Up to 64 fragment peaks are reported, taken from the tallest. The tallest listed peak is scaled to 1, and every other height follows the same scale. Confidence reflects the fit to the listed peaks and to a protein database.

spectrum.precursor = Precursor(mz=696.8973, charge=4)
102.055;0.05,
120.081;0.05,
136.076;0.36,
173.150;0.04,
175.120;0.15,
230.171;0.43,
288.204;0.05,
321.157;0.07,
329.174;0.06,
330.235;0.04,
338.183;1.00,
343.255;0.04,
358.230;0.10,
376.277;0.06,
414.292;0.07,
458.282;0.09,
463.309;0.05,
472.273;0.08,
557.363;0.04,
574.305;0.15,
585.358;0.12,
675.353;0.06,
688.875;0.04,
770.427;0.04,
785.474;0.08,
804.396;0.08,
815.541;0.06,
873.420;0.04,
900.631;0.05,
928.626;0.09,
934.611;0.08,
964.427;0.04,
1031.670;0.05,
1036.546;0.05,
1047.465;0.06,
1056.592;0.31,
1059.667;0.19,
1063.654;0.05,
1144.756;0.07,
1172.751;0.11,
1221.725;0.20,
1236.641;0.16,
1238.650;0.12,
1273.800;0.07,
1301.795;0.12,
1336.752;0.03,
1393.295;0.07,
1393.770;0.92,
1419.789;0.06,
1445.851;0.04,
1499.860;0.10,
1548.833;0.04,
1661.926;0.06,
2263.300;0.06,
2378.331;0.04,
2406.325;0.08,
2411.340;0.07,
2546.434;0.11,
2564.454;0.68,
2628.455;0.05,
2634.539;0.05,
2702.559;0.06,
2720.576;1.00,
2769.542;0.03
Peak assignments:
230.171,tag ion
1221.725,y7
1059.667,b5
1301.795,b7
1172.751,b6
1499.860,b9-64
458.282,b2
928.626,b4
934.611,y4
1273.800,a7
1144.756,a6
2263.300,y14-64
1661.926,y11-64
815.541,b3
376.277,y1
1419.789,y9-64
463.309,y2
900.631,a4
1031.670,a5
1063.654,y5
102.055,imm E
343.255,b1
2378.331,y15-64
1548.833,y10-64
1336.752,y8
Proposed sequence: [TMT6plex]-IDK[TMT6plex]LMIEM[Oxidation]DGTENK[TMT6plex]SK[TMT6plex]
Estimated probability: 90%
Competing matches: n/a
PTMs: a TMT 6/10/11-plex tag on the N-terminus, a TMT 6/10/11-plex tag on K3, oxidation on M8, a TMT 6/10/11-plex tag on K14 and a TMT 6/10/11-plex tag on K16
Chemical formula: C109[13C]16H214N24[15N]4O37S2
Mass error: +0.6 ppm
Matched intensity: 26%
Bonds covered: 13 of 15
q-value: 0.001
Taxon: Homo sapiens
Neutral mass: 2783.560 Da

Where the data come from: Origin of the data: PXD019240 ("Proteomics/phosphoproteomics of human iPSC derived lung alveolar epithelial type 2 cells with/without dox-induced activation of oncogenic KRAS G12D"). The material is from Homo sapiens. Recorded for this sample: strain: iPSC line with NKX2-1 GFP and SFTPC tdTomato reporters; material: iPSC-derived alveolar epithelial type 2 cells; genotype: doxycycline-inducible KRAS G12D in AAVS1; extract: whole proteome; tmt mix: doxycycline vs vehicle. enzyme=trypsin. The instrument in this experiment was Q Exactive HF-X. Processing: isotope clusters collapsed and converted to charge 1; other peaks left as measured.